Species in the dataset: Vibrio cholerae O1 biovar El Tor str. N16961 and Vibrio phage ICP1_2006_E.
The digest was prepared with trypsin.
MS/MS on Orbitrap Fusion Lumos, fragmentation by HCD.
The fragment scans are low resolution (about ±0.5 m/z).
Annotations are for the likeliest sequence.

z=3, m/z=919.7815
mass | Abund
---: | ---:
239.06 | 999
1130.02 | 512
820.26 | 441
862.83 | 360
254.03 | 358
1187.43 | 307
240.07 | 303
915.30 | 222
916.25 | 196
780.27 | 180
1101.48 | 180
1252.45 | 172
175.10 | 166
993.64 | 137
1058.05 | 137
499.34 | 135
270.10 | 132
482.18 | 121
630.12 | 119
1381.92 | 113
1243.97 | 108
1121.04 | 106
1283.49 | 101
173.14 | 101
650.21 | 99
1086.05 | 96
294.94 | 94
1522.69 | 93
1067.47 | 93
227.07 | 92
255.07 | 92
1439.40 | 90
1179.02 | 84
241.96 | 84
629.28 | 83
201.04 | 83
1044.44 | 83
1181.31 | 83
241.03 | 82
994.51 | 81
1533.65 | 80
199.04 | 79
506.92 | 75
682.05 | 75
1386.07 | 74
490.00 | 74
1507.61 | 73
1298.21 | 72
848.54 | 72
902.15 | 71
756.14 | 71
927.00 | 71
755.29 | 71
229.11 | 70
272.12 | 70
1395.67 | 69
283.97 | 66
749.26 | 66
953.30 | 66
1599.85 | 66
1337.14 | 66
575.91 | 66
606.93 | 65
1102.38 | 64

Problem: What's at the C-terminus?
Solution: Arginine, symbol R.

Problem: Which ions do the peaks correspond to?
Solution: 1130.02 b21^2 or y20^2 | 820.26 b15-H2O^2 or b15-NH3^2 | 862.83 y15^2 | 254.03 b3-H2O | 1187.43 y21^2 | 915.30 y8 | 1101.48 y10 | 175.10 y1 | 993.64 y17^2 | 499.34 y4 | 482.18 b5-H2O or y4-NH3 | 1243.97 y22^2 | 1283.49 b24-NH3^2 or b24-H2O^2 | 629.28 y5-NH3 or y11^2 | 1044.44 y9 | 848.54 b16-H2O^2 | 755.29 b8-NH3 | 272.12 b3 | 1102.38 y10 M+1

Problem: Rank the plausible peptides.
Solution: {"GTLIDGSQFDSSYERGEPATFPLNR": "99%"}